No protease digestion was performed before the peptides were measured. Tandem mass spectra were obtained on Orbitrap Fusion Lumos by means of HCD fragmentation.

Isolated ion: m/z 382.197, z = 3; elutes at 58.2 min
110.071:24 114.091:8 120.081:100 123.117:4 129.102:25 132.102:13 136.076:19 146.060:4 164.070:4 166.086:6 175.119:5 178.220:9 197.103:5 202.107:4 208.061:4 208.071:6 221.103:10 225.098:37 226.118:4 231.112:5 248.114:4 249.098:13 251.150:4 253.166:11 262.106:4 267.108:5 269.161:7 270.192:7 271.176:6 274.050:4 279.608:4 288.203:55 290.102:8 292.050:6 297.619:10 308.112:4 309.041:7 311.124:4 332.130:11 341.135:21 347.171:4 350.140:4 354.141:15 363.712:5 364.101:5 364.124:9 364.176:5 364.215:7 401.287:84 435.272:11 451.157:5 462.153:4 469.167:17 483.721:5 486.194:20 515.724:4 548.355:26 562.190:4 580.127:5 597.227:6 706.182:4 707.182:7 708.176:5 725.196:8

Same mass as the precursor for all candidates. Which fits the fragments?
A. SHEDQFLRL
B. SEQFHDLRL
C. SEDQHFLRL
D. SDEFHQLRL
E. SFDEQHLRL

The answer is A.

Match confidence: 0.99
Explained peaks:
* 110.071 = imm(H)
* 114.091 = y1-H2O
* 120.081 = imm(F)
* 132.102 = y1
* 197.103 = a2
* 225.098 = b2
* 249.098 = internal-HE-H2O
* 267.108 = internal-HE
* 270.192 = y2-H2O
* 271.176 = y2-NH3
* 288.203 = y2
* 354.141 = b3
* 401.287 = y3
* 451.157 = b4-H2O
* 469.167 = b4
* 548.355 = y4
* 597.227 = b5